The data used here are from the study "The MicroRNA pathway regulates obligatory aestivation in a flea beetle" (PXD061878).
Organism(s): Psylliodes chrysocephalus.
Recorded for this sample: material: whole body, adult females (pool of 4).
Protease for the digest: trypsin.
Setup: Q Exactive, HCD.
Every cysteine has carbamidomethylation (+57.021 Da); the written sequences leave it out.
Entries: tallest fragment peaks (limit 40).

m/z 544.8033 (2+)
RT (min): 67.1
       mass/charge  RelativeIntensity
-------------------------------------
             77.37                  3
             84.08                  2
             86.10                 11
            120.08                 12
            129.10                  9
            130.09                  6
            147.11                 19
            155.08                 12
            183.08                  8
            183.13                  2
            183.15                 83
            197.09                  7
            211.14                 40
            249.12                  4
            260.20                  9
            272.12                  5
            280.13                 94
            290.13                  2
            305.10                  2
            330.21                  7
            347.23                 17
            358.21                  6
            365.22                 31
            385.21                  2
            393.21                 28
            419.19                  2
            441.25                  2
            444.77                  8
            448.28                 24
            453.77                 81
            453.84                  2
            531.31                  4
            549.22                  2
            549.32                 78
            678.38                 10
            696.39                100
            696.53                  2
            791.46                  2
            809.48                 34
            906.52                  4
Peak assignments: 147.11 y1 +K; 260.20 y2 +L; 347.23 y3 +S; 448.28 y4 +T; 549.32 y5 +T; 696.39 y6 +F; 809.48 y7 +L; 906.52 y8 +P; 453.77 y8++; 183.08 b2 +[Gln->pyro-Glu]-QA; 280.13 b3 +P; 393.21 b4 +L; 129.10 y1-H2O; 130.09 y1-NH3; 531.31 y5-H2O; 678.38 y6-H2O; 791.46 y7-H2O; 444.77 y8-H2O++; 155.08 a2; 365.22 a4; 183.15 internal PL-CO; 211.14 internal PL; 249.12 internal FT; 272.12 internal TTS-H2O; 290.13 internal TTS; 358.21 internal PLF; 84.08 imm. K-NH3; 86.10 imm. L/I; 120.08 imm. F
Candidates:
  [Gln->pyro-Glu]-QAPLFTTSLK	0.99
PTMs: cyclisation to pyroglutamate on the N-terminus
Molecular formula: C51H81N11O15
Calculated mass: 1087.5914 Da
Share of listed intensity explained: 96%
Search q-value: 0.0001